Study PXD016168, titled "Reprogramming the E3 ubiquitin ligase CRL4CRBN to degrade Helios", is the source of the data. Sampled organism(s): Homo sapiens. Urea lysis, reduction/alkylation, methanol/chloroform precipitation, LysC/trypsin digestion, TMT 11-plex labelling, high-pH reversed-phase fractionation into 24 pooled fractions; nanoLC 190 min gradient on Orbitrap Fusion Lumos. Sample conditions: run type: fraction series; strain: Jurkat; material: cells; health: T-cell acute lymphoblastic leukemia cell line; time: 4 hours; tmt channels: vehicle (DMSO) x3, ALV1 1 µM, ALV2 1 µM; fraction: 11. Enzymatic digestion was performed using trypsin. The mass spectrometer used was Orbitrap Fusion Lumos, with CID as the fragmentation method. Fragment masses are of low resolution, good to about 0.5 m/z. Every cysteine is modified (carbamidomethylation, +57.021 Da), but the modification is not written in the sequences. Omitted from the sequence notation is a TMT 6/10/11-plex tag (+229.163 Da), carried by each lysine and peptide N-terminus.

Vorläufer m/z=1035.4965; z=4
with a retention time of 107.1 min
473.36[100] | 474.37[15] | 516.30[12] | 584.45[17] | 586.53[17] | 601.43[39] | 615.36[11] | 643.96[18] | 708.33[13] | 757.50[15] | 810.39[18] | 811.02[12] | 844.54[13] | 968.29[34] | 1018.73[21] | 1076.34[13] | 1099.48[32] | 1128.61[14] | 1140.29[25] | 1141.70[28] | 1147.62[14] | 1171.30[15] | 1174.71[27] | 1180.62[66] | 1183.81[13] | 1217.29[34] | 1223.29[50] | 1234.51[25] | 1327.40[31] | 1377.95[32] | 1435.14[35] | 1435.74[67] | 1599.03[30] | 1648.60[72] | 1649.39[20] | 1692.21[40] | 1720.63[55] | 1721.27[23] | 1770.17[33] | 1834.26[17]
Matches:
1. RTEEQQGLDEGFDSLTDQSTGETDPDDVSGVQPK, probability 99%
Modifications: only the fixed ones; Molecular formula: C166[13C]8H274N44[15N]2O70; Theoretical neutral mass: 4137.9504 Da; Error: +1.6 ppm; Matched intensity: 66%; Backbone bonds with an ion: 19 of 33; Protein match: Zinc finger protein 654 (ZNF654, Q8IZM8); Taxon: Homo sapiens
Fragment annotation:
473.36[100] "y(2)" | 474.37[15] "y(2) 13C" | 516.30[12] "?" | 584.45[17] "y(3)-17" | 586.53[17] "b(8)^2+" | 601.43[39] "y(3)" | 615.36[11] "?" | 643.96[18] "b(9)^2+" | 708.33[13] "b(10)^2+" | 757.50[15] "y(5)" | 810.39[18] "b(12)^2+" | 811.02[12] "?" | 844.54[13] "y(6)" | 968.29[34] "b(15)^2+" | 1018.73[21] "b(16)^2+" | 1076.34[13] "b(17)^2+" | 1099.48[32] "?" | 1128.61[14] "?" | 1140.29[25] "b(18)^2+" | 1141.70[28] "?" | 1147.62[14] "?" | 1171.30[15] "?" | 1174.71[27] "b(19)-18^2+" | 1180.62[66] "?" | 1183.81[13] "b(19)^2+" | 1217.29[34] "?" | 1223.29[50] "?" | 1234.51[25] "b(20)^2+" | 1327.40[31] "b(22)^2+" | 1377.95[32] "b(23)^2+" | 1435.14[35] "b(24)^2+" | 1435.74[67] "?" | 1599.03[30] "b(27)^2+" | 1648.60[72] "b(28)^2+" | 1649.39[20] "?" | 1692.21[40] "b(29)^2+" | 1720.63[55] "b(30)^2+" | 1721.27[23] "?" | 1770.17[33] "b(31)^2+" | 1834.26[17] "b(32)^2+"